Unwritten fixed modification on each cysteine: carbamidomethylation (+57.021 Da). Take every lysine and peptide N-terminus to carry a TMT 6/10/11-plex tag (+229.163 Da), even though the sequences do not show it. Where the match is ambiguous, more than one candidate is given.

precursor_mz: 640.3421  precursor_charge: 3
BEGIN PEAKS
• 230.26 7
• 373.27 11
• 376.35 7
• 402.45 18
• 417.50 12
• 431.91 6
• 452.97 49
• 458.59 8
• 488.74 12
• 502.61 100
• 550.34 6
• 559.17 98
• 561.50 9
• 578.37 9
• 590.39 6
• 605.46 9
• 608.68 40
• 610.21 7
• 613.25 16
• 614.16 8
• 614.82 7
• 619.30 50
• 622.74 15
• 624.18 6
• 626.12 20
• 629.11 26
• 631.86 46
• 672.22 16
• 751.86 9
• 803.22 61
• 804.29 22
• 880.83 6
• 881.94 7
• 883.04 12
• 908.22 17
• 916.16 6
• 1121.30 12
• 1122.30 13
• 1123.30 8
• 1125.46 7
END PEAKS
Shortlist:
  HPQAVAAVLPAGGCGER | 90%
Modified residues: only the fixed ones | Formula: C79[13C]4H136N25[15N]O24S | Theoretical neutral mass: 1918.0046 Da | Explained intensity: 50% | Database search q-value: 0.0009 | Protein match: D-ribitol-5-phosphate cytidylyltransferase (CRPPA, A4D126) | Position in protein: 43-59 | Measured neutral mass: 1918.004 Da | Order not shown by the fragments: H1-A4, V5-A6, P10-G12, G13-R17
Peak identities:
402.45  y8(2+)
417.50  b6(2+)
452.97  b7(2+)
458.59  y9(2+)
502.61  b8(2+)
559.17  b9(2+)
578.37  y5
629.11  y13(2+)
803.22  y8
804.29  y8+i

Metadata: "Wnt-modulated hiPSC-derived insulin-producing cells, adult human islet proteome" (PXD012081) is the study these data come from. Material from Homo sapiens was analysed. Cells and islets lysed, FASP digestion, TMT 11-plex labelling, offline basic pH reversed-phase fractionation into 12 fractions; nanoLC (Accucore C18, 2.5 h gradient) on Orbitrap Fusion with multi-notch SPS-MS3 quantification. Sample details: run type: fraction series; material: hiPSC-derived pancreatic endocrine cells and adult pancreatic islets (mixed in TMT pool); extract: basic pH reversed-phase peptide fraction. For digestion, trypsin was used. Spectra from Orbitrap Fusion, fragmentation method CID. Expect fragment mass errors of up to 0.5 m/z.